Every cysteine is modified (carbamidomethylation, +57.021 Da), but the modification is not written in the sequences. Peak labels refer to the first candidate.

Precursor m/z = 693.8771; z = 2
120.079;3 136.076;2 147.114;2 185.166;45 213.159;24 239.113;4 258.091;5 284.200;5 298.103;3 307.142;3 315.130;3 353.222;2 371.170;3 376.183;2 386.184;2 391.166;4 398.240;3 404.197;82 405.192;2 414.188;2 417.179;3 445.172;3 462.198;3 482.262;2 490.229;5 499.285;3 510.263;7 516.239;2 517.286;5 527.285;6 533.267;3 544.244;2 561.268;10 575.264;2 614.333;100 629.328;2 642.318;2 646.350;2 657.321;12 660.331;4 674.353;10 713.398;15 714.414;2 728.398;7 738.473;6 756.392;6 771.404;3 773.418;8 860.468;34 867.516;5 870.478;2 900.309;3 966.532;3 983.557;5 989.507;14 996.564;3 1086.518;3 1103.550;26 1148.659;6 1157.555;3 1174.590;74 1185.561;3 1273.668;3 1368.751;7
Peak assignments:
y1 +K: 147.114
y2 +C: 307.142
y3 +P: 404.197
y4 +L: 517.286
y5 +P: 614.333
y6 +V: 713.398
y7 +F: 860.468
y8 +E: 989.507
y9 +N: 1103.550
y10 +A: 1174.590
y11 +V: 1273.668
b2 +LV: 213.159
b3 +A: 284.200
b4 +N: 398.240
b5 +E: 527.285
b6 +F: 674.353
b7 +V: 773.418
b8 +P: 870.478
b9 +L: 983.557
y3-H2O: 386.184
y9-NH3: 1086.518
y10-NH3: 1157.555
b5-NH3: 510.263
b6-NH3: 657.321
b7-NH3: 756.392
b9-NH3: 966.532
a2: 185.166
a5: 499.285
PC internal: 258.091
ANE internal: 315.130
ANEF internal: 462.198
NEFV internal: 490.229
F immonium: 120.079
Peptide call: LVANEFVPLPCK [firm]
PTMs: only the fixed ones; Calculated mass: 1385.7377 Da; Backbone bonds with an ion: 11 of 11; Source protein: UTP--glucose-1-phosphate uridylyltransferase (CEY00_Acc05339, A0A2R6RJ79); Stretches of unproven order: none

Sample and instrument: Derived from Actinidia chinensis. The proteins underwent trypsin digestion. MS/MS acquired on TripleTOF 6600.